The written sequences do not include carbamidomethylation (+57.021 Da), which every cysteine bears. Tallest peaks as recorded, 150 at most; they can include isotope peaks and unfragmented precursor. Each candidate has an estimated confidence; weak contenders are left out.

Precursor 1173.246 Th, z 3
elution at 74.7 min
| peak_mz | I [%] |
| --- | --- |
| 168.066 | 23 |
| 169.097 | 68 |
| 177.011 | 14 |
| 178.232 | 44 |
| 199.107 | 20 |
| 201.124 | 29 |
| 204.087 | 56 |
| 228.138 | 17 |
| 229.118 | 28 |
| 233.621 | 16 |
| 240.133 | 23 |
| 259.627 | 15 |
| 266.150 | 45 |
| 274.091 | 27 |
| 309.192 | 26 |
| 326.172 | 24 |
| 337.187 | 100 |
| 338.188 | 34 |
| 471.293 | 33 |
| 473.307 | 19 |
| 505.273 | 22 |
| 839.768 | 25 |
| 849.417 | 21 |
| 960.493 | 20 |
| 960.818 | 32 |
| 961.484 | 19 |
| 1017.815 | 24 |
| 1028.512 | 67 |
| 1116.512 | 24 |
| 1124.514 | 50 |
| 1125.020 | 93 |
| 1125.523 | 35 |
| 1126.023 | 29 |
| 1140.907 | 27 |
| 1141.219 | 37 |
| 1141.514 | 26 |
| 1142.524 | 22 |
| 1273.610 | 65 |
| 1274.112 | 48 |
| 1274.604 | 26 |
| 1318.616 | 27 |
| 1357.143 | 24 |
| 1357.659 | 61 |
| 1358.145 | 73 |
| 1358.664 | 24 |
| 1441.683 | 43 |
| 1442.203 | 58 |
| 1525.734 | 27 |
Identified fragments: 1125.020 is y21²⁺ | 1273.610 is y24²⁺ | 1357.659 is y26²⁺ | 1441.683 is y28²⁺ | 1525.734 is y30²⁺ | 229.118 is b2 | 1318.616 is y11-H2O | 1116.512 is y21-NH3²⁺ | 201.124 is a2 | 240.133 is int(APA) | 266.150 is int(PAP) | 337.187 is int(APAP) | 338.188 is int(APAP)+i | 1125.523 is y21²⁺+i | 1126.023 is y21²⁺+2i | 1274.112 is y24²⁺+i | 1274.604 is y24²⁺+2i
Proposed sequence: DLAPAPAPAPAPSLPGN[Deamidated]LGDGTLSCRPECSGELTK, low
Precursor neutral mass: 3516.716 Da

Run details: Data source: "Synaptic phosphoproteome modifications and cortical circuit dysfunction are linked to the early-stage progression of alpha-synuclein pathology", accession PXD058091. The sample analysed here came from Mus musculus. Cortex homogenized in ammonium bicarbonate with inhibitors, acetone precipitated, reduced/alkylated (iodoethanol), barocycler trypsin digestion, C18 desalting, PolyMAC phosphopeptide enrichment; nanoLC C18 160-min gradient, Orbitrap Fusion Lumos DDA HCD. Experimental condition: strain: C57; material: sensorimotor cortex homogenate; treatment: monomeric alpha-synuclein (control); time: 3 months post-injection; extract: phosphopeptide enrichment (PolyMAC). The protease used was trypsin. The measurements used Orbitrap Fusion Lumos as the mass spectrometer and HCD for fragmentation.